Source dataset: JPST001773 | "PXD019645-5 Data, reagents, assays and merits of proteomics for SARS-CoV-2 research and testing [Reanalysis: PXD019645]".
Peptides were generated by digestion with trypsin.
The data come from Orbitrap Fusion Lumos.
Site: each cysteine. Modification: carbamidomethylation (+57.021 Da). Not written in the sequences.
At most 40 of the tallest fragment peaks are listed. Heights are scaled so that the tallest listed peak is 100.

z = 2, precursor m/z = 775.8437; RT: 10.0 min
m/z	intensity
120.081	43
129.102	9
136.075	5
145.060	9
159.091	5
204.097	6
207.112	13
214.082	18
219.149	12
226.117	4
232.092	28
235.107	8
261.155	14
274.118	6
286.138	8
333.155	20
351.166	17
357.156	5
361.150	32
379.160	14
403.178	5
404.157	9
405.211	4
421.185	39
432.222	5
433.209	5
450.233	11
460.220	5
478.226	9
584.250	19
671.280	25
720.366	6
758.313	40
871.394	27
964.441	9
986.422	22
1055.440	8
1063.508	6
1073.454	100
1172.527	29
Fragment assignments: 1073.454 y(9); 120.081 imm(F); 758.313 y(6); 421.185 y(3); 361.150 b(4)-18; 1172.527 y(10); 232.092 b(3); 871.394 y(7); 671.280 y(5); 986.422 y(8); 584.250 y(4); 214.082 b(3)-18; 351.166 a(4); 261.155 y(2); 379.160 b(4); 207.112 SF-28 internal; 450.233 a(5); 478.226 b(5); 145.060 b(2); 404.157 y(3)-17; 129.102 y(1)-18; 235.107 SF internal; 1055.440 y(9)-18; 204.097 a(3); 136.075 imm(Y); 460.220 b(5)-18; 403.178 y(3)-18
Candidate: SGSFVSDLSSYCNK
Match probability: 99%
Other contenders: n/a
Mods: only the fixed ones
Theoretical neutral mass: 1549.6719 Da
Mass error: +0.6 ppm
Matched intensity: 86%
Backbone bonds with an ion: 11 of 13
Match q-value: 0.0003
Residues whose order the peaks leave open: S1-G2, N13-K14